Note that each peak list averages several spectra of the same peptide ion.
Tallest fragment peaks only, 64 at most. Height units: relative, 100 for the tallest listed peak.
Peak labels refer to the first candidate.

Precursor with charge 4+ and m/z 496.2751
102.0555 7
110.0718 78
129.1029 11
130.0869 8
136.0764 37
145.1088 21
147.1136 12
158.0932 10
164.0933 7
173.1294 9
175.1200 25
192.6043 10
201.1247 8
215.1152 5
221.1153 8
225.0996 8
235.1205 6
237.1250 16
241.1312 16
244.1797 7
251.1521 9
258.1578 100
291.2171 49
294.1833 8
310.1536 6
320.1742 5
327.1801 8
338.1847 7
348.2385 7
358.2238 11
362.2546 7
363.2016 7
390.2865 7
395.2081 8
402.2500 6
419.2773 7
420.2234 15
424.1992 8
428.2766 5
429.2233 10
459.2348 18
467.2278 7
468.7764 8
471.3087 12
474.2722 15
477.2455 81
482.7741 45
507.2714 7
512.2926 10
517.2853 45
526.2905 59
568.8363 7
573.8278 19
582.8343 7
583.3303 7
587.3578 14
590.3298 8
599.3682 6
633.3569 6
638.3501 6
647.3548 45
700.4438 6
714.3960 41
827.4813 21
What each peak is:
175.1200 → y1
363.2016 → y3
420.2234 → y4
477.2455 → y5
590.3298 → y6
244.1797 → b1
358.2238 → b2
471.3087 → b3
599.3682 → b4
714.3960 → b5
827.4813 → b6
482.7741 → b7^2
526.2905 → b8^2
582.8343 → b9^2
647.3548 → b10^2
158.0932 → y1-17
258.1578 → y2-18
459.2348 → y5-18
517.2853 → b8-18^2
573.8278 → b9-18^2
638.3501 → b10-18^2
173.1294 → SI-28 internal
201.1247 → SI internal
225.0996 → HS internal
251.1521 → IH internal
320.1742 → IHS-18 internal
338.1847 → IHS internal
467.2278 → HSIE internal
102.0555 → Imm-E
110.0718 → Imm-H
145.1088 → whole tag
583.3303 → b9^2 isotope
Rank 1: (itraq4)-VNIQDIHSIEVLGGSTR (99%)
Explained intensity: 68%
Order not fixed by the main ion series: S15-T16

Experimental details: Organism: Plasmodium falciparum. The technique used to fragment the peptides was HCD.